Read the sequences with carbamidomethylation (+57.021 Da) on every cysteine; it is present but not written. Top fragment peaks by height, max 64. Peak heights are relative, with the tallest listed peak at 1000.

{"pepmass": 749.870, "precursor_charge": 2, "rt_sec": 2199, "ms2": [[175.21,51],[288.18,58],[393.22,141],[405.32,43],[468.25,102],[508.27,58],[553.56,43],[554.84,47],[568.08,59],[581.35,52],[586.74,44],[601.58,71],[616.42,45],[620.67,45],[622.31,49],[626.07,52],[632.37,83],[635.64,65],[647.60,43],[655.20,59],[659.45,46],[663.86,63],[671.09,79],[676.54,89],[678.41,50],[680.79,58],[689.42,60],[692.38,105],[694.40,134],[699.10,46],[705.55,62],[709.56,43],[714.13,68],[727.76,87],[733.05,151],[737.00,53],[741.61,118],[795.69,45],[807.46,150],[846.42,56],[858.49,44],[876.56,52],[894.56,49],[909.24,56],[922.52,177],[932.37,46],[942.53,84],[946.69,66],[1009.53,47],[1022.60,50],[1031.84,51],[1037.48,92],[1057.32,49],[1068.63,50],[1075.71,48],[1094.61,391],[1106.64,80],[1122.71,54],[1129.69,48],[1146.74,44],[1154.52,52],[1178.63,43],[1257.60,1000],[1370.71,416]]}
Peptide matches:
  KLYGDDLWDAFR	99%
Mods: none
Chemical formula: C70H99N17O20
Calculated mass: 1497.7252 Da
Share of listed intensity explained: 48%
Cleavages seen: 10 of 11
Precursor neutral mass: 1497.725 Da
Stretches of unproven order: A10-F11
Ion assignments: 175.21 y(1) | 393.22 y(3) | 405.32 b(3) | 508.27 y(4) | 692.38 b(6) | 694.40 y(5) | 807.46 y(6) | 922.52 y(7) | 1037.48 y(8) | 1094.61 y(9) | 1106.64 b(9) | 1257.60 y(10) | 1370.71 y(11)

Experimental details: The sample: run type: fraction series; organism: Candidatus Nanohaloarchaeum antarcticus with Halorubrum lacusprofundi (enrichment co-culture); material: cells (whole cell protein extract); extract: SDS-PAGE gel slice, in-gel trypsin digest; fraction: gel slice 95-175 kDa. Peptides were produced with trypsin as the protease. MS instrument: Orbitrap Fusion Lumos. Expect fragment mass errors of up to 0.5 m/z.